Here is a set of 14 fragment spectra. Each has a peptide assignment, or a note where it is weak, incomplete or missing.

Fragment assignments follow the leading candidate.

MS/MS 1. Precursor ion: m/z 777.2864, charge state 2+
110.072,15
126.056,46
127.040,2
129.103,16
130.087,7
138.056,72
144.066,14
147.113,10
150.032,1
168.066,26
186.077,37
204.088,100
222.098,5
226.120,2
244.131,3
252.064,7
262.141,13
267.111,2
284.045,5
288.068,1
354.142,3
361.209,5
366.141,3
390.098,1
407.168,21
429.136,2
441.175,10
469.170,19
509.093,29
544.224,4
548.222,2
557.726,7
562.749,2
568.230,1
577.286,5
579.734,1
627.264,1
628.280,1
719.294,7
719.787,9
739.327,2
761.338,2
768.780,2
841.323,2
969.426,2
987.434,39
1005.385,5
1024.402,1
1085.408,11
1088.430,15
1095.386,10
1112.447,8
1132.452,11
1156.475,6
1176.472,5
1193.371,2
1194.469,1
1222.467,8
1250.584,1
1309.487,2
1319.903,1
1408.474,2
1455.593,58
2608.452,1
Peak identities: 147.113 -> y1 +K, 262.141 -> y2 +D, 361.209 -> y3 +V, 577.286 -> y5 +TD, 1085.408 -> y9, 1222.467 -> y10 +H, 469.170 -> b4, 1193.371 -> b10, 129.103 -> y1-18, 130.087 -> y1-17, 244.131 -> y2-18, 761.338 -> y7-98, 987.434 -> y9-98, 562.749 -> y10-98^2+, 627.264 -> y11-98^2+, 1095.386 -> b10-98, 1194.469 -> b11-98, 1309.487 -> b12-98, 441.175 -> a4, 768.780 -> precursor-17^2+, 354.142 -> internal-SEH, 110.072 -> imm(H)
Match: DSEHPES[Phospho]DTDVDK
Probability: 98%
Calculated monoisotopic mass: 1552.5566 Da
Measured neutral mass: 1552.558 Da

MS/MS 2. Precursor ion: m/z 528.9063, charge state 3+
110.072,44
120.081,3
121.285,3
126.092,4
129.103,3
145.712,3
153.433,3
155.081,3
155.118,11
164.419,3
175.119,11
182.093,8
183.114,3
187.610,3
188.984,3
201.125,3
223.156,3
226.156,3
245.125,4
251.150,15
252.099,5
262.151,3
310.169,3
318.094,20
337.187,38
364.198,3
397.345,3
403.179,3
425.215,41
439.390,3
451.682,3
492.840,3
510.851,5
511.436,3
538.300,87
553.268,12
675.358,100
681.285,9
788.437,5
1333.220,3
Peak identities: 175.119 -> y1 +R, 262.151 -> y2 +S, 425.215 -> y3 +Y, 538.300 -> y4 +L, 675.358 -> y5 +H, 788.437 -> y6 +I, 553.268 -> y9^2+ +SDD, 245.125 -> y2-17, 182.093 -> b2-18, 183.114 -> internal-LS-18, 201.125 -> internal-LS, 223.156 -> internal-IH-28, 251.150 -> internal-IH, 318.094 -> internal-SDD, 110.072 -> imm(H)
Match: QAS[Phospho]LSDDIHLYSR
Probability: 98%
Calculated monoisotopic mass: 1583.6981 Da
Measured neutral mass: 1583.697 Da

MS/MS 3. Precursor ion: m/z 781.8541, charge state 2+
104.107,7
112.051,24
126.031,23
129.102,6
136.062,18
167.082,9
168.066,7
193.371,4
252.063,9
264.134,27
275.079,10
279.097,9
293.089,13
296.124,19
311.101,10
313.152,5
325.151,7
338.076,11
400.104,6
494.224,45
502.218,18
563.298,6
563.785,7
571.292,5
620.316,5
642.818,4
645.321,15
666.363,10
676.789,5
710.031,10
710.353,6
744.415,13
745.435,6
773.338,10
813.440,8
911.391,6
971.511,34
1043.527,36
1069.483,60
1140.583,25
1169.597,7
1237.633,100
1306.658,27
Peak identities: 296.124 -> y2 +NY, 494.224 -> y4 +PT, 1043.527 -> y9, 1140.583 -> y10 +P, 1237.633 -> y11 +P, 773.338 -> b7, 1069.483 -> b10 +PAQ, 279.097 -> y2-17, 1306.658 -> y12-98, 325.151 -> b4-98, 971.511 -> b10-98, 1169.597 -> b12-98, 313.152 -> internal-PTN
Match: SAS[Phospho]PPPRPAQPTNY
Probability: 80%
Other contenders: S[Phospho]ASPPPRPAQPTNY (15%)
Measured neutral mass: 1561.694 Da

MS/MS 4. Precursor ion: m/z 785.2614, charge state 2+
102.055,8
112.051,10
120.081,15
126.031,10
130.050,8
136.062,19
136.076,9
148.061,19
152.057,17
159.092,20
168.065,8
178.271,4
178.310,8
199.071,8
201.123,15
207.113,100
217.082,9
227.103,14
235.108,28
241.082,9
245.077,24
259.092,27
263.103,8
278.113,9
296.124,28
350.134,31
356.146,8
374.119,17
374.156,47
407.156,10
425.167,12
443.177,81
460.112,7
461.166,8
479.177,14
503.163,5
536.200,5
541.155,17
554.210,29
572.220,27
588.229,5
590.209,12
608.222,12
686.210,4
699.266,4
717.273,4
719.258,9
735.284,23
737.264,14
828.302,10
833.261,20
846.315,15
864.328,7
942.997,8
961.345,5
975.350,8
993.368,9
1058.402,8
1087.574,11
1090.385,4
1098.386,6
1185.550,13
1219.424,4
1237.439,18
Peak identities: 148.061 -> y1 +E, 374.156 -> y3 +PE, 541.155 -> y4 +S[Phospho], 833.261 -> y6 +YE, 235.108 -> b2 +SF, 350.134 -> b3 +D, 479.177 -> b4 +E, 608.222 -> b5 +E, 737.264 -> b6 +E, 130.050 -> y1-18, 259.092 -> y2-18, 356.146 -> y3-18, 443.177 -> y4-98, 572.220 -> y5-98, 735.284 -> y6-98, 864.328 -> y7-98, 993.368 -> y8-98, 1237.439 -> y10-98, 461.166 -> b4-18, 590.209 -> b5-18, 719.258 -> b6-18, 1098.386 -> b9-98, 207.113 -> a2, 217.082 -> internal-DE-28, 227.103 -> internal-PE, 245.077 -> internal-DE, 263.103 -> internal-FD, 374.119 -> internal-DEE, 460.112 -> internal-YES[Phospho], 503.163 -> internal-DEEE, 102.055 -> imm(E), 120.081 -> imm(F), 136.076 -> imm(Y)
Match: SFDEEEYES[Phospho]PEE
Probability: 99%
Calculated monoisotopic mass: 1568.5080 Da
Measured neutral mass: 1568.508 Da

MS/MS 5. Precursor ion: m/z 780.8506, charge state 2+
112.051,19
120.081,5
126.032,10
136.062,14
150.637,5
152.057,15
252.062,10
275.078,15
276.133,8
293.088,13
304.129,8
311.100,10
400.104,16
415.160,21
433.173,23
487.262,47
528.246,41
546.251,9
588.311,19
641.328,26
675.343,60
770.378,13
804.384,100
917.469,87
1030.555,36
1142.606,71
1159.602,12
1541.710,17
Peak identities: 487.262 -> y5, 588.311 -> y6 +T, 675.343 -> y7 +S, 804.384 -> y8 +E, 917.469 -> y9 +L, 1030.555 -> y10 +L, 1159.602 -> y11 +E, 304.129 -> b3-98, 433.173 -> b4-98, 546.251 -> b5-98, 120.081 -> imm(F)
Match: S[Phospho]SFELLESTPGASR
Probability: 55%
Other contenders: SS[Phospho]FELLESTPGASR (40%)
Measured neutral mass: 1559.687 Da

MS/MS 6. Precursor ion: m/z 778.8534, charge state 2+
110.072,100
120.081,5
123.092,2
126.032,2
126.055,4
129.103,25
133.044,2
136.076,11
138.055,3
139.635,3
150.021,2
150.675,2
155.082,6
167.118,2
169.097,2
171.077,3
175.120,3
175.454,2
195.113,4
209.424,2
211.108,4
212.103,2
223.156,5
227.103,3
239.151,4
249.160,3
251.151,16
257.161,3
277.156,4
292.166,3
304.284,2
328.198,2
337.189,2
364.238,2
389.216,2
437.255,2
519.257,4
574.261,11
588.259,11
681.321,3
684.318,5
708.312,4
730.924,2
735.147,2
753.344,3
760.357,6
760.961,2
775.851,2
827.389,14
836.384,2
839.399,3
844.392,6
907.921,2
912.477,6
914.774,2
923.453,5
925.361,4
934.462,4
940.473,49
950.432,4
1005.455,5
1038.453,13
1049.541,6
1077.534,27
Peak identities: 519.257 -> y4, 257.161 -> b2 +KQ, 328.198 -> b3 +A, 925.361 -> b8, 1038.453 -> b9 +I, 588.259 -> b10^2+ +H, 844.392 -> y7-18, 239.151 -> b2-18, 827.389 -> b8-98, 940.473 -> b9-98, 1077.534 -> b10-98, 223.156 -> internal-IH-28, 249.160 -> internal-LY-28, 251.151 -> internal-IH, 277.156 -> internal-LY, 364.238 -> internal-IHL, 110.072 -> imm(H), 136.076 -> imm(Y)
Match: KQASLS[Phospho]DDIHLYS
Probability: 40%
Other contenders: KQAS[Phospho]LSDDIHLYS (40%)
Measured neutral mass: 1555.692 Da

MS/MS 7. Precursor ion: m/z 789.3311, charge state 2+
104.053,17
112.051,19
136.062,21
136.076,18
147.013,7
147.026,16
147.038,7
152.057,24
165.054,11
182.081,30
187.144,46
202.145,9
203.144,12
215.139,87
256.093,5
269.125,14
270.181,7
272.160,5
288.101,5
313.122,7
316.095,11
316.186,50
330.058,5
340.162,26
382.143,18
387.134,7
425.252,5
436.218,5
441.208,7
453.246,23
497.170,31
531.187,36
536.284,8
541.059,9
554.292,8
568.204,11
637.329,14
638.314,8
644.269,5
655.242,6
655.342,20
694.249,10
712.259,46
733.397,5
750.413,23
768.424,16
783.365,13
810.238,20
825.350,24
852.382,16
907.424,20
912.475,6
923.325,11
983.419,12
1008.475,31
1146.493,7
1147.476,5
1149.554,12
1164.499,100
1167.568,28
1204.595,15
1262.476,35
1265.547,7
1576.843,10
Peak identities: 182.081 -> y1 +Y, 313.122 -> y2 +M, 810.238 -> y7, 923.325 -> y8 +I, 1262.476 -> y12, 215.139 -> b2 +TL, 316.186 -> b3 +T, 655.342 -> b7, 768.424 -> b8 +I, 912.475 -> b10 +GS, 1265.547 -> b13 +ADS[Phospho], 382.143 -> y3-98, 497.170 -> y4-98, 568.204 -> y5-98, 655.242 -> y6-98, 712.259 -> y7-98, 825.350 -> y8-98, 1164.499 -> y12-98, 637.329 -> b7-18, 638.314 -> b7-17, 750.413 -> b8-18, 1167.568 -> b13-98, 187.144 -> a2, 269.125 -> internal-PGN, 340.162 -> internal-PGNA, 453.246 -> internal-PGNAI, 104.053 -> imm(M), 136.076 -> imm(Y)
Match: TLTPGNAIGSADS[Phospho]MY
Probability: 95%
Calculated monoisotopic mass: 1576.6480 Da
Measured neutral mass: 1576.648 Da

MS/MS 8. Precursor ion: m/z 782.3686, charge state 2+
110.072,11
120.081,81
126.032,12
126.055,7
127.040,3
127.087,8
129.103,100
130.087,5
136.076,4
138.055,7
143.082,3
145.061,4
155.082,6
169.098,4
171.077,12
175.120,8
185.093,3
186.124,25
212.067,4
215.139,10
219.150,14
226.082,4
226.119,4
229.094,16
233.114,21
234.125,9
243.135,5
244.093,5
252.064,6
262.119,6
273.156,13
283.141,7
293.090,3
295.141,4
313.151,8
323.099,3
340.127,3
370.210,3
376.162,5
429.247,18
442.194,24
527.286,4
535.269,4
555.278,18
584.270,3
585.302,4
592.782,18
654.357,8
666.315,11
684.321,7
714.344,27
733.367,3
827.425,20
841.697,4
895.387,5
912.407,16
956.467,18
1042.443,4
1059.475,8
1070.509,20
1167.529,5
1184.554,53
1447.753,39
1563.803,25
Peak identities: 233.114 -> y2 +VD, 145.061 -> b2 +SG, 273.156 -> b3 +K, 370.210 -> b4 +P, 585.302 -> b6 +SQ, 714.344 -> b7 +E, 827.425 -> b8 +L, 956.467 -> b9 +E, 1070.509 -> b10 +N, 1184.554 -> b11 +N, 592.782 -> b11^2+, 666.315 -> b12^2+ +F, 1167.529 -> b11-17, 584.270 -> b11-17^2+, 295.141 -> internal-PSQ-18, 313.151 -> internal-PSQ, 376.162 -> internal-NNF, 442.194 -> internal-PSQE, 555.278 -> internal-PSQEL, 684.321 -> internal-PSQELE, 120.081 -> imm(F)
Match: SGKPSQELENNFVD
Probability: 99%
Calculated monoisotopic mass: 1562.7213 Da
Measured neutral mass: 1562.723 Da

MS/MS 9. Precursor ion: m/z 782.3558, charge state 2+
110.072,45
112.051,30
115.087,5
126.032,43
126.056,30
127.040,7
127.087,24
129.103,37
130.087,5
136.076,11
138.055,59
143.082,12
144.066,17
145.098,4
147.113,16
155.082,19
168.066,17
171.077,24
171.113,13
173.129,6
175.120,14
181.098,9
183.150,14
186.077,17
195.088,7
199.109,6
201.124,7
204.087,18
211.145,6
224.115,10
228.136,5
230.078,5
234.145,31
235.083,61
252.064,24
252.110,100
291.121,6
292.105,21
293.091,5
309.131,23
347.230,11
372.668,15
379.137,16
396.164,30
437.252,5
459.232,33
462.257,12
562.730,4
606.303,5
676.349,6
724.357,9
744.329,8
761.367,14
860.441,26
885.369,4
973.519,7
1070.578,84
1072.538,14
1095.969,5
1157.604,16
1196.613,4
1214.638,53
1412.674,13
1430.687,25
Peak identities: 147.113 -> y1 +K, 234.145 -> y2 +S, 347.230 -> y3 +L, 462.257 -> y4 +D, 252.110 -> b2 +NH, 309.131 -> b3 +G, 396.164 -> b4 +S, 606.303 -> b6 +PL, 129.103 -> y1-18, 130.087 -> y1-17, 761.367 -> y7-98, 860.441 -> y8-98, 973.519 -> y9-98, 1070.578 -> y10-98, 1157.604 -> y11-98, 1214.638 -> y12-98, 676.349 -> y13-98^2+, 235.083 -> b2-17, 291.121 -> b3-18, 292.105 -> b3-17, 379.137 -> b4-17, 224.115 -> a2, 173.129 -> internal-LS-28, 183.150 -> internal-PL-28, 195.088 -> internal-HG, 201.124 -> internal-LS, 211.145 -> internal-PL, 110.072 -> imm(H)
Match: NHGSPLVS[Phospho]TEDLSK
Probability: 85%
Other contenders: NHGSPLVST[Phospho]EDLSK (15%)
Calculated monoisotopic mass: 1562.6978 Da
Measured neutral mass: 1562.697 Da

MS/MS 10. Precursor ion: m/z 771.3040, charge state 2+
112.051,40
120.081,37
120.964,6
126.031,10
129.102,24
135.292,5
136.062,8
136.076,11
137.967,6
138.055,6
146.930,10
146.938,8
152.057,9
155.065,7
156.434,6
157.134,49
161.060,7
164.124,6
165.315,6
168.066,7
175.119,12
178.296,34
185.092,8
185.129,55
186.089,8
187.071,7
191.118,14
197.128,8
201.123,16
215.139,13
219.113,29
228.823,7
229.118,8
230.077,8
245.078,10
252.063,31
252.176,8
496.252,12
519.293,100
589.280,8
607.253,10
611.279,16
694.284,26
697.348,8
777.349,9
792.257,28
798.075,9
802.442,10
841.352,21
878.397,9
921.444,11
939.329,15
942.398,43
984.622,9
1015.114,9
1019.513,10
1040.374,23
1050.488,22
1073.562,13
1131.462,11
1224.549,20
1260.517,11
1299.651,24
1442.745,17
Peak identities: 175.119 -> y1 +R, 792.257 -> y6, 939.329 -> y7 +F, 1040.374 -> y8 +T, 185.129 -> b2 +AL, 607.253 -> y5-98, 694.284 -> y6-98, 841.352 -> y7-98, 942.398 -> y8-98, 157.134 -> a2, 120.081 -> imm(F)
Match: ALEGMTFSES[Phospho]M[Oxidation]SR
Probability: 45%
Other contenders: ALEGMTFSESM[Oxidation]S[Phospho]R (40%); ALEGMTFS[Phospho]ESM[Oxidation]SR (5%)
Measured neutral mass: 1540.593 Da

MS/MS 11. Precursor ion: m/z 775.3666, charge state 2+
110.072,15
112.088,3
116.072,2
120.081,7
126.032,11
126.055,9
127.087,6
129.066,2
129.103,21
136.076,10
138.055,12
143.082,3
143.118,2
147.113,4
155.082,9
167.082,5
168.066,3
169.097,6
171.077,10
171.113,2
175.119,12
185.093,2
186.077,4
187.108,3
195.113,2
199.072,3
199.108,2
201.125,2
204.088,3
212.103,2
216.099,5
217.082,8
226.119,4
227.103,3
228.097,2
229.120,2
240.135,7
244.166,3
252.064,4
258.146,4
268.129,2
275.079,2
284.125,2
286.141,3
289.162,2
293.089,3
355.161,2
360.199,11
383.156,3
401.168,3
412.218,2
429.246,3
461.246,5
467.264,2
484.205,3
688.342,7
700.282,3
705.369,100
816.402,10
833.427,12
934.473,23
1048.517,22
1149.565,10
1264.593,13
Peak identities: 175.119 -> y1 +R, 289.162 -> y2 +N, 360.199 -> y3 +A, 461.246 -> y4 +T, 705.369 -> y6 +PF, 833.427 -> y7 +Q, 934.473 -> y8 +T, 1048.517 -> y9 +N, 1149.565 -> y10 +T, 1264.593 -> y11 +D, 286.141 -> b3 +N[Deamidated]GL, 401.168 -> b4 +D, 688.342 -> y6-17, 816.402 -> y7-17, 268.129 -> b3-18, 383.156 -> b4-18, 484.205 -> b5-18, 700.282 -> b7-17, 258.146 -> a3, 143.118 -> internal-GL-28, 171.113 -> internal-GL, 199.072 -> internal-DT-18, 201.125 -> internal-LD-28, 216.099 -> internal-TN, 217.082 -> internal-DT, 226.119 -> internal-QP, 229.120 -> internal-LD, 112.088 -> imm(R-17), 120.081 -> imm(F)
Match: N[Deamidated]GLDTNTQPFTANR
Probability: 95%
Calculated monoisotopic mass: 1548.7168 Da
Measured neutral mass: 1548.719 Da

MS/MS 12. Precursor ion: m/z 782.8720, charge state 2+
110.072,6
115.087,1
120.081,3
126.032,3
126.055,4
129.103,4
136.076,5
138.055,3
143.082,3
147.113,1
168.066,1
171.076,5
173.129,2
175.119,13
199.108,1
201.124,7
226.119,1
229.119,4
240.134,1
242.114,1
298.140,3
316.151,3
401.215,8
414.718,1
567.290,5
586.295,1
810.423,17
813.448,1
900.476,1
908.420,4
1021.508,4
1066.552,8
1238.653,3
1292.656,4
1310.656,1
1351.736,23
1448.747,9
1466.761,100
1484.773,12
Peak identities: 175.119 -> y1 +R, 401.215 -> y3 +PE, 229.119 -> b2 +DL, 316.151 -> b3 +S, 813.448 -> b7, 900.476 -> b8 +S, 567.290 -> y5-98, 810.423 -> y7-98, 1238.653 -> y11-98, 1351.736 -> y12-98, 298.140 -> b3-18, 1066.552 -> b10-98, 1292.656 -> b12-98, 201.124 -> a2
Match: DLSILDRSPS[Phospho]PER
Probability: 95%
Calculated monoisotopic mass: 1563.7294 Da
Measured neutral mass: 1563.729 Da

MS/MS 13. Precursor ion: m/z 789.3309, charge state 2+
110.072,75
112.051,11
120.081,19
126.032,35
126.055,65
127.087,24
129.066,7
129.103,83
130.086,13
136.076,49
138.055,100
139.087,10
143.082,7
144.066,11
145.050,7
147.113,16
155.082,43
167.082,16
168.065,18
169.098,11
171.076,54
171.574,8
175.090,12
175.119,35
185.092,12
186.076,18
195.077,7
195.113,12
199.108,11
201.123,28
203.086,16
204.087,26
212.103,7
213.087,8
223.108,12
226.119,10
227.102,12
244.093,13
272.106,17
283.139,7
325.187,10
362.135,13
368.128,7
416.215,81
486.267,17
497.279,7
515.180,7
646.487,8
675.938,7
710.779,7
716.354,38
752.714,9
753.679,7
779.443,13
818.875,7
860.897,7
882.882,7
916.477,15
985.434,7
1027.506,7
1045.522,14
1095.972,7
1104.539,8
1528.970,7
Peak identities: 147.113 -> y1 +K, 416.215 -> y4 +GPD, 716.354 -> y7 +SNV, 916.477 -> y9 +SI, 1045.522 -> y10 +E, 203.086 -> b2 +MA, 129.103 -> y1-18, 130.086 -> y1-17, 497.279 -> y5-18, 1027.506 -> y10-18, 272.106 -> b3-98, 175.090 -> a2, 136.076 -> imm(Y)
Match: MAS[Phospho]YESISNVGPDK
Probability: 90%
Other contenders: MASY[Phospho]ESISNVGPDK (10%)
Calculated monoisotopic mass: 1576.6480 Da
Measured neutral mass: 1576.647 Da

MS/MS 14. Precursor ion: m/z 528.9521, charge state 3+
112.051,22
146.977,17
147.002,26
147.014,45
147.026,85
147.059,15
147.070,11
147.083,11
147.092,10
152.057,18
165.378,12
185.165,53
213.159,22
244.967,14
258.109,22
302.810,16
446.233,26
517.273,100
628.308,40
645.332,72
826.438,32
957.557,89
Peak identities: 446.233 -> y4, 517.273 -> y5 +A, 645.332 -> y6 +Q, 213.159 -> b2 +VI, 826.438 -> b7, 628.308 -> y6-17, 185.165 -> a2, 258.109 -> internal-EQ
Match: VINLEQELQAANNK with an M+1 precursor
Probability: 90%
Calculated monoisotopic mass: 1582.8315 Da
Measured neutral mass: 1583.834 Da (M+1 peak)

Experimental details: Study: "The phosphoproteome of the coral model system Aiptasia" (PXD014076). Species: Exaiptasia diaphana. Sample details: material: whole anemones; extract: TiO2 phosphopeptide enrichment after high pH fractionation. The sample was digested using trypsin. Fragment peaks have been charge-reduced to 1+ wherever their charge could be determined.